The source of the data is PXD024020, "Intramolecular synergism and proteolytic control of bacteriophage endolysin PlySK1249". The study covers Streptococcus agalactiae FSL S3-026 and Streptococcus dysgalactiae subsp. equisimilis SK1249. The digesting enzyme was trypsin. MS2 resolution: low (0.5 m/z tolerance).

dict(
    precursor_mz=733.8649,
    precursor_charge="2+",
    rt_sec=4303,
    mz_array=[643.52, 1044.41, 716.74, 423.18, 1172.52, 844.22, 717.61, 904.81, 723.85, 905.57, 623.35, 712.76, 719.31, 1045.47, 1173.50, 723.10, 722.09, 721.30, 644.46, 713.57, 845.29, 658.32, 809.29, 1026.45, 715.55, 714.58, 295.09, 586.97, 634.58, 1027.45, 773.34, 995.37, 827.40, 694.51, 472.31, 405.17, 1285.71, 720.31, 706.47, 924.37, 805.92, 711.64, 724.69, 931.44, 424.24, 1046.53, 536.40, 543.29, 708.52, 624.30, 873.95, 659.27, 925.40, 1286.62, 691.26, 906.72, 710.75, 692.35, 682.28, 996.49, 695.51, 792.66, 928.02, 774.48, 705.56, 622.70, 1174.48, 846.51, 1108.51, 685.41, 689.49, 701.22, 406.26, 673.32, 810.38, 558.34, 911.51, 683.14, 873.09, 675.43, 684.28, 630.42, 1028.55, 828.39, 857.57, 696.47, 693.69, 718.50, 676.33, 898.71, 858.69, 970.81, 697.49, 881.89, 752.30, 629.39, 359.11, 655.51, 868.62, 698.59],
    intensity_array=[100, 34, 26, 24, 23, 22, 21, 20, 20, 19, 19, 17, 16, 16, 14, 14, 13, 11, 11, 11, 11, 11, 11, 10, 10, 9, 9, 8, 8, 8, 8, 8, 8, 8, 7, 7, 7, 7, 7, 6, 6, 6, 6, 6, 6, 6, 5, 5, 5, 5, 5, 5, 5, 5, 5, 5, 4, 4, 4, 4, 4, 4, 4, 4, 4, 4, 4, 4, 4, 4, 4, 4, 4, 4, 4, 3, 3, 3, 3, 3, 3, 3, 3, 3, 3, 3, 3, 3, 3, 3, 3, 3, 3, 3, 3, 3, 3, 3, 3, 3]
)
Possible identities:
1) IMNIADDASIQLY [99%]
Modified residues: none
Monoisotopic mass: 1465.7123 Da
Explained intensity: 37%
Cleavages seen: 10 of 12
Peak identities: 295.09 y2, 359.11 b3, 405.17 y3-H2O, 423.18 y3, 424.24 y3 iso1, 472.31 b4, 536.40 y4, 543.29 b5, 623.35 y5, 624.30 y5 iso1, 658.32 b6, 659.27 b6 iso1, 773.34 b7, 774.48 b7 iso1, 809.29 y7, 810.38 y7 iso1, 827.40 b8-NH3, 828.39 b8-NH3 iso1, 844.22 b8, 845.29 b8 iso1, 924.37 y8, 931.44 b9, 995.37 y9, 996.49 y9 iso1, 1026.45 b10-H2O, 1044.41 b10, 1045.47 b10 iso1, 1108.51 y10, 1172.52 b11, 1173.50 b11 iso1, 1285.71 b12, 1286.62 b12 iso1